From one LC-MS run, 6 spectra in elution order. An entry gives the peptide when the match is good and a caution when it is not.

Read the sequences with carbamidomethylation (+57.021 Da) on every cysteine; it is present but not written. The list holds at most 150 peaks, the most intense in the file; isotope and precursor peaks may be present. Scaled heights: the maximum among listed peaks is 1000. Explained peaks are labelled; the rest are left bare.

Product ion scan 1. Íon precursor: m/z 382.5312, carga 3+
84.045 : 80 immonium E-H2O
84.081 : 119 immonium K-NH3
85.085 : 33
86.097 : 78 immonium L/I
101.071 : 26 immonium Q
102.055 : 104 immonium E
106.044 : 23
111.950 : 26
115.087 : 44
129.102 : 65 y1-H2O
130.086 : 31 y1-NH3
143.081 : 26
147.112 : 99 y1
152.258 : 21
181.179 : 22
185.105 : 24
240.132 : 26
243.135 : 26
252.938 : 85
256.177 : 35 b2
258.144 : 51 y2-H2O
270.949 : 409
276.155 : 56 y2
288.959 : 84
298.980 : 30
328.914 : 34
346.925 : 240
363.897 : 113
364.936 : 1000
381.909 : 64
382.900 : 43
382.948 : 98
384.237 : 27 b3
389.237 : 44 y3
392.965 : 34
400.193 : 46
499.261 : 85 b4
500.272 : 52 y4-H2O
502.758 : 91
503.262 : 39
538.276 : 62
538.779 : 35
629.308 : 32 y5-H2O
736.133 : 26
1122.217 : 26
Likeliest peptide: VRQDEEIEK
Estimated confidence: 99%
Alternative assignments: none
Intensity explained: 26%

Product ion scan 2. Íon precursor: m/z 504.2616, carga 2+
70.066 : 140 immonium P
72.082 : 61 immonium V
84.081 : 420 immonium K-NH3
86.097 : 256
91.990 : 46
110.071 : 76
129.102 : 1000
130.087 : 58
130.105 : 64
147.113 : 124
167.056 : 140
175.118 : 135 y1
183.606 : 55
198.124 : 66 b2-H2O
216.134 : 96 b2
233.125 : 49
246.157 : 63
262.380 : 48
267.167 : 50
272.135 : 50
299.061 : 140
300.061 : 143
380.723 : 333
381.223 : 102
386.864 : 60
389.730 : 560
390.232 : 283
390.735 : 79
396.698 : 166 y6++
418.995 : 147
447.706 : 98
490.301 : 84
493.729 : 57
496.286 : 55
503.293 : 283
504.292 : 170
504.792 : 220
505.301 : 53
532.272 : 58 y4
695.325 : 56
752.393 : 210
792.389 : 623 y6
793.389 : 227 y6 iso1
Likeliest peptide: SKPYEEVR
Estimated confidence: 98%
Alternative assignments: none
Intensity explained: 28%

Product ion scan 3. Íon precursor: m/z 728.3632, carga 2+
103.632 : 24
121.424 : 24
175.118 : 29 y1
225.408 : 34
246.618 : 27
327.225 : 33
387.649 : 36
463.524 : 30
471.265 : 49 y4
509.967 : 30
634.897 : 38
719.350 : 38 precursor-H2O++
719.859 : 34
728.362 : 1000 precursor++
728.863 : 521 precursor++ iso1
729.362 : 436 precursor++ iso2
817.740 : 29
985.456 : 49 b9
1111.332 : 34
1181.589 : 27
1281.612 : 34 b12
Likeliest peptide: RAPTAETEEPQAR
Estimated confidence: 60%
Alternative assignments: other (40%)

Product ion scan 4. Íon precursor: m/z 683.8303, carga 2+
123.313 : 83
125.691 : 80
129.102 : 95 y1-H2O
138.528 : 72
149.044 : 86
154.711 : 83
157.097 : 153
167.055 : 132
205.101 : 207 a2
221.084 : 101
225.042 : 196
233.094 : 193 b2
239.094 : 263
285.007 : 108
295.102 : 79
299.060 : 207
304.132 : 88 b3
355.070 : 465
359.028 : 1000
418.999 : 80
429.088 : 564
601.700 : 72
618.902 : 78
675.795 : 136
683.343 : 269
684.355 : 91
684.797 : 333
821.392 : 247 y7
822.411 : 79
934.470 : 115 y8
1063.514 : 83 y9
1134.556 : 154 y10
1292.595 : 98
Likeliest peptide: TMAELTSDEKNK
Estimated confidence: 90%
Alternative assignments: none
Intensity explained: 19%

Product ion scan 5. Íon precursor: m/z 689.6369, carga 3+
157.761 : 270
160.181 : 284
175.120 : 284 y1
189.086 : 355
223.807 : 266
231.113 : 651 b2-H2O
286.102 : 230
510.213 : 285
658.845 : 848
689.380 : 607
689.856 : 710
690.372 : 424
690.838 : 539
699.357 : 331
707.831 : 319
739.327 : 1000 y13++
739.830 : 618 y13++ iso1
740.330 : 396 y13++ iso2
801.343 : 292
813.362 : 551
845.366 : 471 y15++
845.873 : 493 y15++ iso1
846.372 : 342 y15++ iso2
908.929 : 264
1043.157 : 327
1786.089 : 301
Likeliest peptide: FTEPDPAEETM(+15.99)AEDGQKR
Estimated confidence: 60%
Alternative assignments: other (40%)

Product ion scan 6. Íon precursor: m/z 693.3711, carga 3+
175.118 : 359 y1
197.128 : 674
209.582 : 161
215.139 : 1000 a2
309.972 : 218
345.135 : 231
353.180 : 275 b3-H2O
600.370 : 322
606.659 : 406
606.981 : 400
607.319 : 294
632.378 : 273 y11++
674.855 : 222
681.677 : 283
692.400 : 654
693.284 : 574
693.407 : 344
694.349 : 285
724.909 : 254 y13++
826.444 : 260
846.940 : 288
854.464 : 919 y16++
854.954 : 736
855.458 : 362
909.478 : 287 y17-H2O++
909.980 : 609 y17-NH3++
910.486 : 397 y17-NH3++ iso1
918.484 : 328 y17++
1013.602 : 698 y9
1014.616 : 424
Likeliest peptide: EIQGSDNAHLGVLNVKVER
Estimated confidence: 90%
Alternative assignments: none
Intensity explained: 43%

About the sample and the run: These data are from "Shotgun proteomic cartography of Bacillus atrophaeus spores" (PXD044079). In terms of species, the sample is from Bacillus atrophaeus ATCC 9372. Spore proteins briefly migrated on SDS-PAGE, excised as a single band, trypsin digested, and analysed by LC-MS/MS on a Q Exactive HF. Recorded for this sample: strain: ATCC 9372; material: spores; extract: SDS-PAGE single band, trypsin digest. Digest: trypsin. For these measurements the instrument was Q Exactive HF.